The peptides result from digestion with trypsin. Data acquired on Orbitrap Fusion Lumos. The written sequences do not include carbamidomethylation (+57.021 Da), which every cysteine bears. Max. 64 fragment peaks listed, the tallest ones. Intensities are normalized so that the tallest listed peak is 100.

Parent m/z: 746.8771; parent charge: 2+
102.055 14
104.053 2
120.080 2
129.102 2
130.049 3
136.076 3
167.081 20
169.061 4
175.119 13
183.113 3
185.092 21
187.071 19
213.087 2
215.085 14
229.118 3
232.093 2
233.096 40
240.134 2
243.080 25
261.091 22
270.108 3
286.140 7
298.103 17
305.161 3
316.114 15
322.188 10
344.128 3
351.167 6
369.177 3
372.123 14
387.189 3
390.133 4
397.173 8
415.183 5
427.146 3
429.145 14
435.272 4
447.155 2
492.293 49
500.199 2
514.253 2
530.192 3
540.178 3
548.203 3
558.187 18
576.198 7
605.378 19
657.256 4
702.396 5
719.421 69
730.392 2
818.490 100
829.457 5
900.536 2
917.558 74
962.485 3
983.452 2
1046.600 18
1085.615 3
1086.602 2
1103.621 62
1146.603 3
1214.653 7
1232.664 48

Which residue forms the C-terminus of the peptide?
Arginine, written R.

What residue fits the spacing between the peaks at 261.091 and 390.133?
They sit 129.042 apart, and that matches glutamate (E) (residue mass 129.043).

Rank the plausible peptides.
EMEGEVVNIGLFR
ID confidence: 0.99
Could also be: none close

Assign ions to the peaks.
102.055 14 a1
104.053 2 imm. M
120.080 2 imm. F
129.102 2 unassigned
130.049 3 unassigned
136.076 3 unassigned
167.081 20 unassigned
169.061 4 internal EG-H2O
175.119 13 y1
183.113 3 unassigned
185.092 21 unassigned
187.071 19 internal EG
213.087 2 unassigned
215.085 14 unassigned
229.118 3 internal EV
232.093 2 unassigned
233.096 40 a2
240.134 2 unassigned
243.080 25 b2-H2O
261.091 22 b2
270.108 3 unassigned
286.140 7 internal GEV
298.103 17 internal EGE-H2O
305.161 3 y2-NH3
316.114 15 internal EGE
322.188 10 y2
344.128 3 unassigned
351.167 6 unassigned
369.177 3 unassigned
372.123 14 b3-H2O
387.189 3 unassigned
390.133 4 b3
397.173 8 unassigned
415.183 5 internal EGEV
427.146 3 unassigned
429.145 14 b4-H2O
435.272 4 y3
447.155 2 b4
492.293 49 y4
500.199 2 unassigned
514.253 2 unassigned
530.192 3 unassigned
540.178 3 unassigned
548.203 3 a5
558.187 18 b5-H2O
576.198 7 b5
605.378 19 y5
657.256 4 b6-H2O
702.396 5 y6-NH3
719.421 69 y6
730.392 2 unassigned
818.490 100 y7
829.457 5 unassigned
900.536 2 y8-NH3
917.558 74 y8
962.485 3 unassigned
983.452 2 b9-H2O
1046.600 18 y9
1085.615 3 y10-H2O
1086.602 2 y10-NH3
1103.621 62 y10
1146.603 3 unassigned
1214.653 7 y11-H2O
1232.664 48 y11

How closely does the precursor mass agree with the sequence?
The error is +0.3 ppm, given a calculated m/z of 746.8769.